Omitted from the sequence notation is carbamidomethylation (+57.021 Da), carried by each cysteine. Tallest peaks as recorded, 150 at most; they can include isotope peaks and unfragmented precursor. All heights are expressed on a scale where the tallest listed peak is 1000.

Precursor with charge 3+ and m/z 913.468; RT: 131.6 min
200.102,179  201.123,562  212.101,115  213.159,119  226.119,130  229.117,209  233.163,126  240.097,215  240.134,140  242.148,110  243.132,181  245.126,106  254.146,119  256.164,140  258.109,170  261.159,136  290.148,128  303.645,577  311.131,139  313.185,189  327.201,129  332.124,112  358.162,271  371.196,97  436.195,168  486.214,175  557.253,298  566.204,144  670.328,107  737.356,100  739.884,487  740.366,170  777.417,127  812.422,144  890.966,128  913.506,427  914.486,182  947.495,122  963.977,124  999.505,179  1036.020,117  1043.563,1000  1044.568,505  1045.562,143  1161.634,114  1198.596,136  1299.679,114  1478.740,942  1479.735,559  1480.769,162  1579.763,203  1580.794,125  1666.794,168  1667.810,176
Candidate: DLEQALAAFLSTPGGSHPALCSLNLR
Conf.: 90%
Chemical formula: C119H192N34O38S
Calculated mass: 2737.3857 Da
Matched intensity: 68%
Bond coverage: 11 of 25
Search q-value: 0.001
Source protein: F-box/LRR-repeat protein 6 (FBXL6, Q8N531)
Position in protein: 456-481
Protein's organism: Homo sapiens
Fragment annotation: y9 1043.563; y14 1478.740; y14²⁺ 739.884; y15 1579.763; y16 1666.794; y18²⁺ 963.977; y19²⁺ 999.505; b2 229.117; b3 358.162; b4 486.214; b5 557.253; b6 670.328; b8 812.422; a2 201.123; int QA 200.102; int PGG 212.101; int FL-CO 233.163; int EQ-H2O 240.097; int LE 243.132; int ALA 256.164; int EQ 258.109; int FL 261.159; int AAF 290.148; int QAL 313.185; int ALAA 327.201; int PGGSH 436.195; y9 M+1 1044.568; y9 M+2 1045.562; y14 M+1 1479.735; y16 M+1 1667.810

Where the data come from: The study covers Caenorhabditis elegans and Homo sapiens. Digestion enzyme: trypsin. Setup: Q Exactive HF, HCD.